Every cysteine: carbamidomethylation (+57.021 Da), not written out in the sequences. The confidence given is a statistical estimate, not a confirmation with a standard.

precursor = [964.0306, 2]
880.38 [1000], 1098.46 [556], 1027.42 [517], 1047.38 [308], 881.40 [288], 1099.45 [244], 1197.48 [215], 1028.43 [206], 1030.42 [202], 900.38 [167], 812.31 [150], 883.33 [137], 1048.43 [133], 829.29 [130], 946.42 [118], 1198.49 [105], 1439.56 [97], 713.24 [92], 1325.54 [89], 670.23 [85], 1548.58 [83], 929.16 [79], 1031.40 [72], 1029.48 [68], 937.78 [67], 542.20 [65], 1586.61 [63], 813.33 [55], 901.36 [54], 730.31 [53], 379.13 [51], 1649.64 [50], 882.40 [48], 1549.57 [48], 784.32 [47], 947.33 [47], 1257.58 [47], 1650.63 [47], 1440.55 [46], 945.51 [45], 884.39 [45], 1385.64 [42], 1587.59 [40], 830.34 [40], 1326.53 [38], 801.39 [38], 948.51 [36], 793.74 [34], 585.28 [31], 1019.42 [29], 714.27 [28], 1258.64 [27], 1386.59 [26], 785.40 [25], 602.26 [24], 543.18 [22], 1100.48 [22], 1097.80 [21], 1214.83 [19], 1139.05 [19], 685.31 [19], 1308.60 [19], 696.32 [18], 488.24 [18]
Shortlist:
  LGAVFNQVAFPLQYTPR[+6.0201], 99%
Mods: a heavy SILAC label on R17 | Formula: C85[13C]6H137N23O23 | Calculated monoisotopic mass: 1926.0459 Da | Mass error: +0.4 ppm | Matched intensity: 89% | Bond coverage: 11 of 16 | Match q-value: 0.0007 | Protein match: Splicing factor 3B subunit 3 (SF3B3, Q15393) | Residues: 770-786 | Order not fixed by the main ion series: L1-V4, P11-L12, P16-R17
Peaks accounted for: y3 (379.13), y4 (542.20), y4 iso1 (543.18), b6-NH3 (585.28), b6 (602.26), y5 (670.23), b7-NH3 (713.24), b7-NH3 iso1 (714.27), b7 (730.31), y13^2 (793.74), a8 (801.39), b8-NH3 (812.31), b8-NH3 iso1 (813.33), b8 (829.29), b8 iso1 (830.34), y7 (880.38), y7 iso1 (881.40), b9-NH3 (883.33), b9-NH3 iso1 (884.39), b9 (900.38), b9 iso1 (901.36), a10 (1019.42), y8 (1027.42), y8 iso1 (1028.43), b10-NH3 (1030.42), b10-NH3 iso1 (1031.40), b10 (1047.38), b10 iso1 (1048.43), y9 (1098.46), y9 iso1 (1099.45), y10 (1197.48), y10 iso1 (1198.49), b12 (1257.58), b12 iso1 (1258.64), y11-NH3 (1308.60), y11 (1325.54), y11 iso1 (1326.53), b13 (1385.64), b13 iso1 (1386.59), y12 (1439.56), y12 iso1 (1440.55), b14 (1548.58), b14 iso1 (1549.57), y13 (1586.61), y13 iso1 (1587.59), b15 (1649.64), b15 iso1 (1650.63)

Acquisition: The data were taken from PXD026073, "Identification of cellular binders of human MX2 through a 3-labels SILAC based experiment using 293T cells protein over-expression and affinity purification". Sample origin: Homo sapiens. The sample: strain: 293T; material: cell lysate; extract: streptavidin affinity purification. Digestion protease: trypsin. MS used: LTQ Orbitrap Velos. Fragment m/z values are accurate only to about 0.5.